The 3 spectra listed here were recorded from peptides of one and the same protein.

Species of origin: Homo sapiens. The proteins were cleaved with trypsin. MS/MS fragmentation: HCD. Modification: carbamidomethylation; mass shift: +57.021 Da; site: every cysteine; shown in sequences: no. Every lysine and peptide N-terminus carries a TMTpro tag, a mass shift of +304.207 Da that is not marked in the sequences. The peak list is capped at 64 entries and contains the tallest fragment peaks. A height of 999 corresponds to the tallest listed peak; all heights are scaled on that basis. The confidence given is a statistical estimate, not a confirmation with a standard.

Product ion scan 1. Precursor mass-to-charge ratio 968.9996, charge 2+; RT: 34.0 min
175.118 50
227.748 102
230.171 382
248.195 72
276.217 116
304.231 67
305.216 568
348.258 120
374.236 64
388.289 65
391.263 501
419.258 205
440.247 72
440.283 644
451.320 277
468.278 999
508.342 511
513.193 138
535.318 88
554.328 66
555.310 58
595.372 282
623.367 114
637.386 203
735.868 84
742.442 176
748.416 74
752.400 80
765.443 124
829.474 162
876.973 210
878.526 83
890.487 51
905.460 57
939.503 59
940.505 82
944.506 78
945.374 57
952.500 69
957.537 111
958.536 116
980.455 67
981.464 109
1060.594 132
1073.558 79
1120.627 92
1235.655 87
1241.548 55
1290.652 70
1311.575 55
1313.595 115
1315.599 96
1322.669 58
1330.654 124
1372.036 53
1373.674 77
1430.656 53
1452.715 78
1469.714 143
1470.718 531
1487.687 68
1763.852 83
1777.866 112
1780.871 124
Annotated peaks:
- 468.278: b1+
- 440.283: a1+
- 305.216: tag ion
- 508.342: y2+
- 595.372: y3+
- 451.320: y1+
- 742.442: y4+
- 829.474: y5+
- 1469.714: y11+
- 513.193: internal-PGEND
- 958.536: y6+ 13C
- 957.537: y6+
- 940.505: y6-NH3+
Best candidate: YPGENDQSFSGK
Certainty: 99%

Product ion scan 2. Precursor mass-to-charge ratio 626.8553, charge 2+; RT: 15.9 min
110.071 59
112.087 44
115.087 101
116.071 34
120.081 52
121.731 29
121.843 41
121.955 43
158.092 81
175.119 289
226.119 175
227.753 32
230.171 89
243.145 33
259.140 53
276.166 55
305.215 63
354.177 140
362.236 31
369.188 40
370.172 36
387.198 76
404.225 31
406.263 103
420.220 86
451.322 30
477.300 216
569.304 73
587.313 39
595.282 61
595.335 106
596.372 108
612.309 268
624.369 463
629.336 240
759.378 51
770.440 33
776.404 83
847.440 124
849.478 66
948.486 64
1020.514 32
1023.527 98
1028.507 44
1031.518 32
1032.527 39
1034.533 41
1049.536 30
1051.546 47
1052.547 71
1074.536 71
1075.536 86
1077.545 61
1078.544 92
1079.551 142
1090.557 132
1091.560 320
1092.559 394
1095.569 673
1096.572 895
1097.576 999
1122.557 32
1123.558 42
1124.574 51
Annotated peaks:
- 624.369: b3+
- 175.119: y1+
- 612.309: y5-NH3+
- 629.336: y5+
- 477.300: b2+
- 354.177: internal-PQQ
- 847.440: y7+
- 596.372: a3+
- 406.263: b1+
- 776.404: y6+
- 158.092: y1-NH3+
- 387.198: y3-NH3+
- 849.478: b5+
- 305.215: tag ion
- 276.166: y2+
- 259.140: y2-NH3+
- 120.081: immonium F
- 759.378: y6-NH3+
- 112.087: immonium R-NH3
- 404.225: y3+
Best candidate: TAFPQQTR
Certainty: 99%

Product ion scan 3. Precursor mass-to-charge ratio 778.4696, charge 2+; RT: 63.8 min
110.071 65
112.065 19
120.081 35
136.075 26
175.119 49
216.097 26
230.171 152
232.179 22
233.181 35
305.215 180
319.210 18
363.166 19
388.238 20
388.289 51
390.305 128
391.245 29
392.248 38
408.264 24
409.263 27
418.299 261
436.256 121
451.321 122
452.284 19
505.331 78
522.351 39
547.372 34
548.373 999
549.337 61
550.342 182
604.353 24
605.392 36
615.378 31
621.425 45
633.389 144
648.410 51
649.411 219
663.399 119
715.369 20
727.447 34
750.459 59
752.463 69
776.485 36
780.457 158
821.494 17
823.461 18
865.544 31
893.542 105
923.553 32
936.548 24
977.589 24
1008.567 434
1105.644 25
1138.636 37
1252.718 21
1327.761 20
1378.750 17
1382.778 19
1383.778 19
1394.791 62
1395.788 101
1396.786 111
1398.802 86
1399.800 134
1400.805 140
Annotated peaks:
- 548.373: y2+
- 1008.567: b6+
- 418.299: b1+
- 305.215: tag ion
- 780.457: b4+
- 633.389: b3+
- 390.305: a1+
- 451.321: y1+
- 663.399: y3+
- 893.542: b5+
- 505.331: b2+
- 752.463: a4+
- 1138.636: y7+
- 776.485: y4+
- 605.392: a3+
- 120.081: immonium F
- 923.553: y5+
- 865.544: a5+
- 615.378: b3-H2O+
- 216.097: internal-SQ
- 363.166: internal-SQF
Best candidate: ISQFIDPK
Certainty: 99%

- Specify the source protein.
  E3 ubiquitin-protein ligase DZIP3 (DZIP3, Q86Y13).

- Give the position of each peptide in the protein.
  YPGENDQSFSGK (300-311), TAFPQQTR (1043-1050), ISQFIDPK (1080-1087).

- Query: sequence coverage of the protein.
  Residues covered: 28; residues in the protein: 1208; coverage: 2%.